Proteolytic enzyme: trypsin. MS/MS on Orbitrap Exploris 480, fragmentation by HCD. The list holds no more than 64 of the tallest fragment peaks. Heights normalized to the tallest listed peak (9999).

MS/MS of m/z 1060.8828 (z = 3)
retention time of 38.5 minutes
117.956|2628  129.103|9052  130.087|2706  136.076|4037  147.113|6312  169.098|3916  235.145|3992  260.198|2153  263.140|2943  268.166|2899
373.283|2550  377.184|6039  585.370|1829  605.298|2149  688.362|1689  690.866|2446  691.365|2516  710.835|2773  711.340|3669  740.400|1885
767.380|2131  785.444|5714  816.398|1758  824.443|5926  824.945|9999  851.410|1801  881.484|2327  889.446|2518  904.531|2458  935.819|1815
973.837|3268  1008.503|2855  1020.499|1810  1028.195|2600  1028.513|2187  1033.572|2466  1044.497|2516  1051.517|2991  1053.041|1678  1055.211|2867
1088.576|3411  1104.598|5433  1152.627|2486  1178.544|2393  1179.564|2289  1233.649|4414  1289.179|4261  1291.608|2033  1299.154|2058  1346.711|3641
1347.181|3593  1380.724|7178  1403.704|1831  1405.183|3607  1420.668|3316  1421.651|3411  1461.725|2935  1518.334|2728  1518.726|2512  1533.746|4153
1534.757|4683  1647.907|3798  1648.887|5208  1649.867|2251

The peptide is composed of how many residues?
The peptide has 28 residues.

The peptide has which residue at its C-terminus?
Lysine, K.

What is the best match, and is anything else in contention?
VYNLDGSEKGDIELPAVFEAEYRPDLIK (prob. 0.99)

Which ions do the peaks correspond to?
| m/z | ion |
|---|---|
| 129.103 | y1-H2O |
| 130.087 | y1-NH3 |
| 136.076 | immonium Y |
| 147.113 | y1 |
| 169.098 | internal-PA |
| 235.145 | a2 |
| 260.198 | y2 |
| 263.140 | b2 |
| 268.166 | internal-PAV |
| 373.283 | y3 |
| 377.184 | b3 |
| 585.370 | y5 |
| 605.298 | b5 |
| 690.866 | y11++ |
| 691.365 | y11++ 13C |
| 710.835 | b13++ |
| 711.340 | b13++ 13C |
| 740.400 | y12++ |
| 767.380 | b14++ |
| 824.443 | y14++ |
| 824.945 | y14++ 13C |
| 851.410 | b16++ |
| 904.531 | y7 |
| 1033.572 | y8 |
| 1055.211 | p-NH3+++ |
| 1104.598 | y9 |
| 1178.544 | b11 |
| 1233.649 | y10 |
| 1291.608 | b12 |
| 1347.181 | b24++ |
| 1380.724 | y11 |
| 1420.668 | b13 |
| 1533.746 | b14 |
| 1534.757 | b14 13C |
| 1647.907 | y14 |